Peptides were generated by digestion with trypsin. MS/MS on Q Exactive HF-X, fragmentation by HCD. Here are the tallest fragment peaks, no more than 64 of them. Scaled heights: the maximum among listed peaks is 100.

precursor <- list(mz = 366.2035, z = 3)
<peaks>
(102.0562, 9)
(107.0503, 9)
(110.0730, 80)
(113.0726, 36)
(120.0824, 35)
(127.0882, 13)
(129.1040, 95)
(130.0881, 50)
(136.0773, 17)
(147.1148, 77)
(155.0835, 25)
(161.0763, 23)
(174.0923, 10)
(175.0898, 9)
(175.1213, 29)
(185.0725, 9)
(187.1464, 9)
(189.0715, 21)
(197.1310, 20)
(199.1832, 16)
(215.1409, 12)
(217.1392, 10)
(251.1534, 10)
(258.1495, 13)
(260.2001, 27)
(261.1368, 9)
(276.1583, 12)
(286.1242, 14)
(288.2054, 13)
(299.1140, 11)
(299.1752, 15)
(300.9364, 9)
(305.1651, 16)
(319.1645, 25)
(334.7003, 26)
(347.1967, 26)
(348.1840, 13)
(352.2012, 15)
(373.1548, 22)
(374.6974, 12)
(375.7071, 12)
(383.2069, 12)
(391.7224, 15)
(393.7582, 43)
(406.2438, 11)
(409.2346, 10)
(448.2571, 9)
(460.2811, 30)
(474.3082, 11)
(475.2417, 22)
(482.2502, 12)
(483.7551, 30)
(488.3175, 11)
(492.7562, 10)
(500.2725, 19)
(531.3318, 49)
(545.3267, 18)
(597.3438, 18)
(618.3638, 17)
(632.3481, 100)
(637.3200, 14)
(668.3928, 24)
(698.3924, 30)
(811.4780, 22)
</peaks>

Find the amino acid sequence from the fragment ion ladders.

Precursor record: m/z 366.2035 | charge 3+ | neutral mass 1095.589 Da.

y ladder, read from the C-terminal end, beginning with water plus a proton (19.018):
y1 147.1148: +128.0970 = K
y2 276.1583: +129.0435 = E
y3 347.1967: +71.0384 = A
y4 460.2811: +113.0844 = L/I
y5 597.3438: +137.0627 = H
y6 698.3924: +101.0486 = T
y7 811.4780: +113.0856 = L/I
The whole peptide (MH+) lies 285.12 above the last y ion, matching a gap (residues unknown)

b-ion ladder, read starting at the N-terminus, from a single proton (1.007):
b2 155.0835: +154.0762 = possibly G + P (order not shown)
b3 286.1242: +131.0407 = M
b 637.3200: +351.1958 = a gap (residues unknown)

So far the sequence reads {154.0762}MLTHLAEK, with masses in place of the unread parts. L stands for leucine or isoleucine, which have the same mass.

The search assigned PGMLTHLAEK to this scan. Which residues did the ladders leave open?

154.0762: PG, 154.074 by calculation
Whole peptide: calculated 1095.575 Da, measured 1095.589.

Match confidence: very high, 99%
Annotated peaks: 147.1148 y(1) +K | 276.1583 y(2) +E | 347.1967 y(3) +A | 460.2811 y(4) +L | 597.3438 y(5) +H | 299.1752 y(5)++ | 698.3924 y(6) +T | 811.4780 y(7) +L | 406.2438 y(7)++ | 500.2725 y(9)++ +GM | 155.0835 b(2) +PG | 286.1242 b(3) +M | 637.3200 b(6) +LTH | 319.1645 b(6)++ | 375.7071 b(7)++ +L | 129.1040 y(1)-H2O | 130.0881 y(1)-NH3 | 258.1495 y(2)-H2O | 482.2502 b(5)-H2O | 127.0882 a(2) | 352.2012 int. LTH | 102.0562 E immonium | 110.0730 H immonium